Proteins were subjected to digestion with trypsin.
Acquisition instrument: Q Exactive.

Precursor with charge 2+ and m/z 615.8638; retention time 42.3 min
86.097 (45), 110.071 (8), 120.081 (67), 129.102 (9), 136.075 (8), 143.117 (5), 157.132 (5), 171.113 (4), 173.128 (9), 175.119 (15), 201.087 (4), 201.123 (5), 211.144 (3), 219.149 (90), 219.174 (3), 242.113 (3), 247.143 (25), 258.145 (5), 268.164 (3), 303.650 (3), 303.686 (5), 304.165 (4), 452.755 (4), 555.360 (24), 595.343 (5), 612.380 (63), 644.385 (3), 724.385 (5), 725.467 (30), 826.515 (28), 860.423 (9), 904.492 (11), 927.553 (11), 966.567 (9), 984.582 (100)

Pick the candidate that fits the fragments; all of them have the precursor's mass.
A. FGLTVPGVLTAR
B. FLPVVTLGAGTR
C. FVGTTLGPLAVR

Pick C, FVGTTLGPLAVR. b and y ions with a match: 1 for A, 1 for B and 9 for C.

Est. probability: 0.99
Fragment ions:
  175.119 y1
  555.360 y5
  612.380 y6
  725.467 y7
  826.515 y8
  927.553 y9
  984.582 y10
  247.143 b2
  304.165 b3
  966.567 y10-H2O
  219.149 a2
  143.117 int LG-CO
  171.113 int LG
  211.144 int PL
  258.145 int VGT
  268.164 int LGP
  86.097 L/I immonium
  120.081 F immonium